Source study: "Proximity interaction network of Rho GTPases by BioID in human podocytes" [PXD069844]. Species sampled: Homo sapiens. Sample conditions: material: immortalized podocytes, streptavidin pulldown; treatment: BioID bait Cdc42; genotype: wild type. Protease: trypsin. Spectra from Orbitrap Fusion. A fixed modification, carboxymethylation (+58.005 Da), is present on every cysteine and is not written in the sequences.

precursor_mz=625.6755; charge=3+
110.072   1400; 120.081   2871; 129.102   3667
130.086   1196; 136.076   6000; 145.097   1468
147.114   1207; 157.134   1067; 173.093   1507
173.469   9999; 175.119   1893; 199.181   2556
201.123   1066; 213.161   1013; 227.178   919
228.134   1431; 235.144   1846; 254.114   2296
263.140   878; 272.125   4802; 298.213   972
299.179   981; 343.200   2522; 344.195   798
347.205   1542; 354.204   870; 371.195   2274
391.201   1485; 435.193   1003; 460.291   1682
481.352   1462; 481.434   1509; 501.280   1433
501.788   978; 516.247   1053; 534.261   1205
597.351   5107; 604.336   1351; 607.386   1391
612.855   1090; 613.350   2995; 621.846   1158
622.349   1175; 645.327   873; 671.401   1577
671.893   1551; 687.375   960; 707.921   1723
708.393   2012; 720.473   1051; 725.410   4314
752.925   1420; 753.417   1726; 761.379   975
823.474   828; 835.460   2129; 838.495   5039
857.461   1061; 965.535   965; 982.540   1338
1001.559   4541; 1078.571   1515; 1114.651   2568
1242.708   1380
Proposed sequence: [Formyl]-KDVYVQLYLQHLTAR, about even, 50%; alternatively K[Formyl]DVYVQLYLQHLTAR, less likely, 35%
Neutral mass: 1874.005 Da
Fragment ions, taking the likeliest candidate: 175.119 -> y1, 347.205 -> y3, 460.291 -> y4, 597.351 -> y5, 299.179 -> y5^2+, 725.410 -> y6, 838.495 -> y7, 1001.559 -> y8, 501.280 -> y8^2+, 1114.651 -> y9, 1242.708 -> y10, 752.925 -> y12^2+, 272.125 -> b2, 371.195 -> b3, 534.261 -> b4, 761.379 -> b6, 354.204 -> y6-18^2+, 612.855 -> y10-18^2+, 613.350 -> y10-17^2+, 254.114 -> b2-18, 516.247 -> b4-18, 129.102 -> a1, 343.200 -> a3, 145.097 -> int. TA-28, 173.093 -> int. TA, 228.134 -> int. VQ, 235.144 -> int. VY-28, 263.140 -> int. VY, 391.201 -> int. YVQ, 110.072 -> imm H, 136.076 -> imm Y